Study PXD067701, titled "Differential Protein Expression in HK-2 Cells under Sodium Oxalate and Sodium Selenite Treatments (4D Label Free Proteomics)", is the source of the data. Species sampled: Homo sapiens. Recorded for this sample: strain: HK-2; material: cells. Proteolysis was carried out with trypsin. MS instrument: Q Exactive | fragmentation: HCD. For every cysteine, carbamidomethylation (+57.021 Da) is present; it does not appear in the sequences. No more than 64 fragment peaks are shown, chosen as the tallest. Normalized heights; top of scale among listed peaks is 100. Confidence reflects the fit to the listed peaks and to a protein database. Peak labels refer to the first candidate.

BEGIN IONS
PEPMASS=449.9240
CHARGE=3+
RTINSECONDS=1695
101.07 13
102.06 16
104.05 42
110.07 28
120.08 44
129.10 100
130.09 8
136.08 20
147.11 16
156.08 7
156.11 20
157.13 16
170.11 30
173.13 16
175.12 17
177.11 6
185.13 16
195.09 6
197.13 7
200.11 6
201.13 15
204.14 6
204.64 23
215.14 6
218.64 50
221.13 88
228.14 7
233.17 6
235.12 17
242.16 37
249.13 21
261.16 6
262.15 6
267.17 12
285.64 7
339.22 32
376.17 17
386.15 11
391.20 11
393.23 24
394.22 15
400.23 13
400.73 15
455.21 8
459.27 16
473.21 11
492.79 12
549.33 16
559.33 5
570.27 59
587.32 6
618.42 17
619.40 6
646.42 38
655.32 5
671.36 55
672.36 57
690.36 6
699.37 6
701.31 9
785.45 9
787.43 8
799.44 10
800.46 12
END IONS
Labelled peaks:
175.12  y_1 +R
262.15  y_2 +S
391.20  y_3 +E
587.32  y_5 +PV
201.13  b_2 +SL
173.13  a_2
102.06  immonium E
110.07  immonium H
First choice: SLPHVINPVESR 45%